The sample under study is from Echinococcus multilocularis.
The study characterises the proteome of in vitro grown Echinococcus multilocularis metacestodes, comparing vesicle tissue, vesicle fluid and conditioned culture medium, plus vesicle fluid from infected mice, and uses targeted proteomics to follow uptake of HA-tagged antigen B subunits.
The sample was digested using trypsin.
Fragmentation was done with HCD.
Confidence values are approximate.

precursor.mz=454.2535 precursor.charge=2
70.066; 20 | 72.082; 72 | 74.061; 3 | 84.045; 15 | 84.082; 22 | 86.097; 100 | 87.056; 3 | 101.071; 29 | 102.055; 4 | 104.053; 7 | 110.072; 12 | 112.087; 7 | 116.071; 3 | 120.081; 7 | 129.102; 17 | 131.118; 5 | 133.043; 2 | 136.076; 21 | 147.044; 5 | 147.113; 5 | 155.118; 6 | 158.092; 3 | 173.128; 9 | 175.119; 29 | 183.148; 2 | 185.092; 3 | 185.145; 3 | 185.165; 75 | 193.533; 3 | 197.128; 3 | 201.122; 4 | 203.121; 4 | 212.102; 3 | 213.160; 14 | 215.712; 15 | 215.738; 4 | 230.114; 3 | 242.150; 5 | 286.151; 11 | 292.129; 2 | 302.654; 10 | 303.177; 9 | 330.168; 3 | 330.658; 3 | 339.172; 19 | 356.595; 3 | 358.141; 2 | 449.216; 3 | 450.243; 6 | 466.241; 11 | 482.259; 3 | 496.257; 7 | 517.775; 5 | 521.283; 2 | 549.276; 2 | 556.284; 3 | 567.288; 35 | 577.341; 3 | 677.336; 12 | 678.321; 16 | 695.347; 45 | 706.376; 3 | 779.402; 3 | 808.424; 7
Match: VLQTYQR (confidence 99%)
Modifications: none
Chemical formula: C40H66N12O12
Mass error: +0.1 ppm
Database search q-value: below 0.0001
Protein's organism: Echinococcus multilocularis
Precursor neutral mass: 906.492 Da
Fragment matches:
175.119 y1
303.177 y2
466.241 y3
567.288 y4
695.347 y5
808.424 y6
213.160 b2
158.092 y1-NH3
286.151 y2-NH3
449.216 y3-NH3
549.276 y4-H2O
677.336 y5-H2O
678.321 y5-NH3
339.172 y5-H2O²⁺
185.165 a2
212.102 int. QT-H2O
230.114 int. QT
242.150 int. LQ
292.129 int. YQ
72.082 imm V
74.061 imm T
84.045 imm Q-NH3
86.097 imm L/I
101.071 imm Q
112.087 imm R-NH3
136.076 imm Y